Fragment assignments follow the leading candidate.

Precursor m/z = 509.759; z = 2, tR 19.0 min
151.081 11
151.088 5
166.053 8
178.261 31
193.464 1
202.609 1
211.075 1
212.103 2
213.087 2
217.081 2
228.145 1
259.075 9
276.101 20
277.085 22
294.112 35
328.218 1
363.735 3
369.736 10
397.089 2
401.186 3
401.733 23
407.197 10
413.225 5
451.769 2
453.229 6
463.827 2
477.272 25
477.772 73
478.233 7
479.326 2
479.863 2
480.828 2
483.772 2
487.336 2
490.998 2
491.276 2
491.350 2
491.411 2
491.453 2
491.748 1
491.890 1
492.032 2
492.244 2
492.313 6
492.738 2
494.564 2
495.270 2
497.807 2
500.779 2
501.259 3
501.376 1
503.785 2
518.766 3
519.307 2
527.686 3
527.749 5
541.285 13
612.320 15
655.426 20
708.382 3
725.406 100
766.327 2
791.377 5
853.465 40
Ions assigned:
y1: 166.053
b2: 228.145
y2-18: 276.101
y2-17: 277.085
y2: 294.112
y3: 407.197
b4: 413.225
y4: 478.233
b5: 541.285
b6: 612.320
b7-17: 708.382
b7: 725.406
y7: 791.377
b8: 853.465
Top candidate: ARANQAIQM(ox) - 0.99
Calculated mass: 1017.5026 Da
Intensity explained: 49%

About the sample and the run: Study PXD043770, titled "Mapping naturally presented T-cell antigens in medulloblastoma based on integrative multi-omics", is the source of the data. The sample material stems from Homo sapiens. Sample details: material: brain tumor tissue; clinical group: medulloblastoma; extract: HLA class I immunoprecipitation (W6/32). Sample preparation did not include digestion with a protease. MS/MS on Orbitrap Fusion Lumos, fragmentation by CID.